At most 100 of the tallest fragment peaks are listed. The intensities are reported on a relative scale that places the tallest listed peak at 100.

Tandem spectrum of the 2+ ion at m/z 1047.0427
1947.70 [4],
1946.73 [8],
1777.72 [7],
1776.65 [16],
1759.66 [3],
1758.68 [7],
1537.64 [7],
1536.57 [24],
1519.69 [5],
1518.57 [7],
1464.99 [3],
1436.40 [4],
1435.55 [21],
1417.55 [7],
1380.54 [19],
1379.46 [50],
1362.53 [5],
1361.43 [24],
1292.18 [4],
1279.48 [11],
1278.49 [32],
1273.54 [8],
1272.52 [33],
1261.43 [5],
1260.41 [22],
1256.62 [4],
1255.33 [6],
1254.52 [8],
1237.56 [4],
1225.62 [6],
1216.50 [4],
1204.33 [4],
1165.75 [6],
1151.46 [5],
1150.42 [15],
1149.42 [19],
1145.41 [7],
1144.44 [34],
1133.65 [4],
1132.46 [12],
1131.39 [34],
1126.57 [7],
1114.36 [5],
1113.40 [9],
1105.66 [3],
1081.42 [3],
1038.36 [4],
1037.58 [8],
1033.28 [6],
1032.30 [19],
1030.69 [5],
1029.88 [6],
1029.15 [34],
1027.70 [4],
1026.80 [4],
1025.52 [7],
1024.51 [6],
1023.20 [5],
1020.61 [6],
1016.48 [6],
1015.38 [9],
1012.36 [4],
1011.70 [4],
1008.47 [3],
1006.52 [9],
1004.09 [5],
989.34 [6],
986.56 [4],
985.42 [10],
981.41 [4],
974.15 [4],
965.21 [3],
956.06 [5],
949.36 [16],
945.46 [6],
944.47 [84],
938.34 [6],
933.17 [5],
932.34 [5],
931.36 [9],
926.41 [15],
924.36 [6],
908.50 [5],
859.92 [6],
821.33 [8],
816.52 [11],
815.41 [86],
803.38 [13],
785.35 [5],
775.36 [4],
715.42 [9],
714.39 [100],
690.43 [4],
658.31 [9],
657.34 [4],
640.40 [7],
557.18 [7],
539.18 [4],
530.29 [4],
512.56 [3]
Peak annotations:
- y_6, 530.29
- y_8, 714.39
- y_9, 815.41
- y_10, 944.47
- y_12, 1144.44
- y_13, 1272.52
- y_14, 1435.55
- y_15, 1536.57
- b_5, 557.18
- b_6, 658.31
- b_7, 821.33
- b_8, 949.36
- b_10, 1149.42
- b_11, 1278.49
- b_12, 1379.46
- b_17, 1776.65
- b_19, 1946.73
- y_10-H2O, 926.41
- y_11-H2O, 1025.52
- y_12-H2O, 1126.57
- y_13-H2O, 1254.52
- y_14-H2O, 1417.55
- y_15-H2O, 1518.57
- b_5-H2O, 539.18
- b_7-H2O, 803.38
- b_8-H2O, 931.36
- b_9-H2O, 1032.30
- b_10-H2O, 1131.39
- b_11-H2O, 1260.41
- b_12-H2O, 1361.43
- b_17-H2O, 1758.68
- y_8 M+1, 715.42
- y_9 M+1, 816.52
- y_10 M+1, 945.46
- y_12 M+1, 1145.41
- b_10 M+1, 1150.42
- y_13-H2O M+1, 1255.33
- y_13 M+1, 1273.54
- b_11 M+1, 1279.48
- b_12 M+1, 1380.54
- y_14 M+1, 1436.40
- y_15 M+1, 1537.64
- b_17 M+1, 1777.72
- b_19 M+1, 1947.70
Proposed sequence: DLQSLTYQTVETPSGGVGIK
ID confidence: 99%
PTMs: none | Formula: C91H149N23O33 | Explained intensity: 73% | Cleavages seen: 10 of 19 | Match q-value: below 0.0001 | From protein: Uncharacterized protein (BEMITA_LOCUS3209, A0A9P0CB43) | Species: Bemisia tabaci | Order not shown by the fragments: D1-L5, T9-V10, P13-S14, G15-V17, G18-I19

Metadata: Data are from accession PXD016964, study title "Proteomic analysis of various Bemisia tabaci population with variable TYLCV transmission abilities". The analysed material came from Bemisia tabaci. Digestion enzyme: trypsin. Spectra from LTQ Orbitrap Velos. The fragment scans are low resolution (about ±0.5 m/z).